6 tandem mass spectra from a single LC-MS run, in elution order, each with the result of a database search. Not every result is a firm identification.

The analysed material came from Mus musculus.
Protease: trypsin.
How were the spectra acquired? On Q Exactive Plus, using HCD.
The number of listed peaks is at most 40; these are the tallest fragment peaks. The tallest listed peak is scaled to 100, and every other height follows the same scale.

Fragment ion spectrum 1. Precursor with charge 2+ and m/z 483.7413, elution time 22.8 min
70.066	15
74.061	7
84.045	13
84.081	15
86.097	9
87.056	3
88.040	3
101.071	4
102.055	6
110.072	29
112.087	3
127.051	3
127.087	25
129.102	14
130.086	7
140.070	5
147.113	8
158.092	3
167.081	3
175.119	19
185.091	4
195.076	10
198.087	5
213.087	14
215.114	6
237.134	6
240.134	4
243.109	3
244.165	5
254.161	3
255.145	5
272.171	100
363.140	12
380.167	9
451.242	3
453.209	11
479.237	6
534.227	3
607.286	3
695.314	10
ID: [+57.0215]-NAHVTDPR
Match probability: 45%
Other contenders: NAH[+57.0215]VTDPR, probability 15%
Positional isomers that this scan does not fully resolve.
Annotation for the leading candidate: 175.119 -> y1; 272.171 -> y2; 243.109 -> b2; 380.167 -> b3; 479.237 -> b4; 695.314 -> b6; 158.092 -> y1-NH3; 254.161 -> y2-H2O; 255.145 -> y2-NH3; 363.140 -> b3-NH3; 215.114 -> a2; 451.242 -> a4; 185.091 -> DP-CO internal; 213.087 -> DP internal; 237.134 -> HV internal; 453.209 -> HVTD internal; 70.066 -> Imm-P; 74.061 -> Imm-T; 87.056 -> Imm-N; 88.040 -> Imm-D; 110.072 -> Imm-H; 112.087 -> Imm-R-NH3

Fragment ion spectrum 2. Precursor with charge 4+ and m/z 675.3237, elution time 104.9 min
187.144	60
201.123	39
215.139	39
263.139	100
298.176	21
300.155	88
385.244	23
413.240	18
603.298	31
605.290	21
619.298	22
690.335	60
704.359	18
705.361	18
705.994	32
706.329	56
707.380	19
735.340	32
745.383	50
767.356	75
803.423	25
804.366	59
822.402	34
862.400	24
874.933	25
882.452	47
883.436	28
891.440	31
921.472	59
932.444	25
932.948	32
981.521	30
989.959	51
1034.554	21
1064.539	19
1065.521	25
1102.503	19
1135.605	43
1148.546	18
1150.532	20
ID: LGVEPSHDDC[+57.0215]VSVQH[+57.0215]VC[+57.0215]TIVSFR
Match probability: 35%
Other contenders: none found
Annotation: 882.452 -> y7; 981.521 -> y8; 745.383 -> y12++; 874.933 -> y14++; 932.444 -> y15++; 989.959 -> y16++; 705.994 -> y17+++; 1150.532 -> y19++; 767.356 -> y19+++; 862.400 -> y22+++; 706.329 -> y17+++ iso1; 932.948 -> y15++ iso1

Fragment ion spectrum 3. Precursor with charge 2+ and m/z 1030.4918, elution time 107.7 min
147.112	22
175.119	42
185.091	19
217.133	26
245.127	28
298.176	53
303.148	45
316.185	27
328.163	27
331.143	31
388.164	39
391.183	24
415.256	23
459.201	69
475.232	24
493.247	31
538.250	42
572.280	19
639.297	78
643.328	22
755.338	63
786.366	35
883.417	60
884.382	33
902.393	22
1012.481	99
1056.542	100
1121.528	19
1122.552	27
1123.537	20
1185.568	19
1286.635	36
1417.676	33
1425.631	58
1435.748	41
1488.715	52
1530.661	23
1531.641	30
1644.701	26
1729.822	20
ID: [+57.0215]-C[+57.0215]IGAIAMTEPGAGSDLQGVR
Match probability: 40%
Other contenders: none found
Annotation: 175.119 -> y1; 1056.542 -> y11; 1286.635 -> y13; 1417.676 -> y14; 1488.715 -> y15; 331.143 -> b2; 388.164 -> b3; 459.201 -> b4; 572.280 -> b5; 643.328 -> b6; 303.148 -> a2

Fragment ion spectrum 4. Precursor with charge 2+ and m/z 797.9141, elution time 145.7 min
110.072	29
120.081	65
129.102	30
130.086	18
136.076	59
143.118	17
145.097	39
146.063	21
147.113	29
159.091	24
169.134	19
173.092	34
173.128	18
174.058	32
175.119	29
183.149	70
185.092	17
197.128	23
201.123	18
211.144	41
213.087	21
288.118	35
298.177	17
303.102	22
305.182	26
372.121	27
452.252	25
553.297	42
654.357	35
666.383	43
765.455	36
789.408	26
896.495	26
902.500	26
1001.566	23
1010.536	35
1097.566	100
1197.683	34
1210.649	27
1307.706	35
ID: TADPLSNMVLTFSAK
Match probability: 99%
Other contenders: none found
Modifications: none
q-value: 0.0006
Cleavage: one end was not made by the enzyme
Order taken from the database: T1-A2, S13-A14
Annotation: 147.113 -> y1; 305.182 -> y3; 452.252 -> y4; 553.297 -> y5; 666.383 -> y6; 765.455 -> y7; 896.495 -> y8; 1010.536 -> y9; 1097.566 -> y10; 1210.649 -> y11; 1307.706 -> y12; 654.357 -> y12++; 173.092 -> b2; 288.118 -> b3; 129.102 -> y1-H2O; 130.086 -> y1-NH3; 201.123 -> y2-NH3; 145.097 -> a2; 789.408 -> precursor-NH3++; 183.149 -> PL-CO internal; 185.092 -> DP-CO internal; 211.144 -> PL internal; 213.087 -> DP internal; 298.177 -> PLS internal; 120.081 -> Imm-F

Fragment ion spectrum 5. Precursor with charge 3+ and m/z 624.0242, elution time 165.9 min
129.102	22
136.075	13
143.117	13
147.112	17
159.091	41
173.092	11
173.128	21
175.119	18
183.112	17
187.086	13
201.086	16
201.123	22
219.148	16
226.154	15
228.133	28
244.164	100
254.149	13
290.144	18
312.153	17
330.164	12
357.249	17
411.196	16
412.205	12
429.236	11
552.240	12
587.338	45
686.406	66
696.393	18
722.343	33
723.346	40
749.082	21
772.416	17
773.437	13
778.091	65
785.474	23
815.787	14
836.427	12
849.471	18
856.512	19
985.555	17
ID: AGVASLLTTAEAVVTEIPK
Match probability: 99%
Other contenders: none found
Modifications: none
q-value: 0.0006
Cleavage: one end was not made by the enzyme
Order taken from the database: A1-V3, A4-A10, T15-E16
Annotation: 147.112 -> y1; 244.164 -> y2; 357.249 -> y3; 587.338 -> y5; 686.406 -> y6; 785.474 -> y7; 856.512 -> y8; 985.555 -> y9; 228.133 -> b3; 129.102 -> y1-H2O; 226.154 -> y2-H2O; 312.153 -> VTE-H2O internal; 330.164 -> VTE internal; 429.236 -> VVTE internal

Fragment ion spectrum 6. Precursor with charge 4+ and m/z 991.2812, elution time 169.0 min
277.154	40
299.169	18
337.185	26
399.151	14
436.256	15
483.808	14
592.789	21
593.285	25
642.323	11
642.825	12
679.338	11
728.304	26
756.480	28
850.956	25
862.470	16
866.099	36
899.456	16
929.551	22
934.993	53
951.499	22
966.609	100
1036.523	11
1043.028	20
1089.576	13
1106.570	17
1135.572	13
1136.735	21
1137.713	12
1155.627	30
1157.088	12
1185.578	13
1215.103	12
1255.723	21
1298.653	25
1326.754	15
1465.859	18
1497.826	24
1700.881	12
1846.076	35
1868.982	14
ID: SAQDDIFTQAVN[+0.9840]MAGLPAVSVPVALSNQGLPIGLQLIGR
Match probability: 25%
Other contenders: SAQDDIFTQ[+0.9840]AVNMAGLPAVSVPVALSNQGLPIGLQLIGR, probability 5%; SAQ[+0.9840]DDIFTQAVNMAGLPAVSVPVALSNQGLPIGLQLIGR, probability 5%
Annotation for the leading candidate: 756.480 -> y7; 966.609 -> y9; 483.808 -> y9++; 1136.735 -> y11; 1465.859 -> y14; 1846.076 -> y18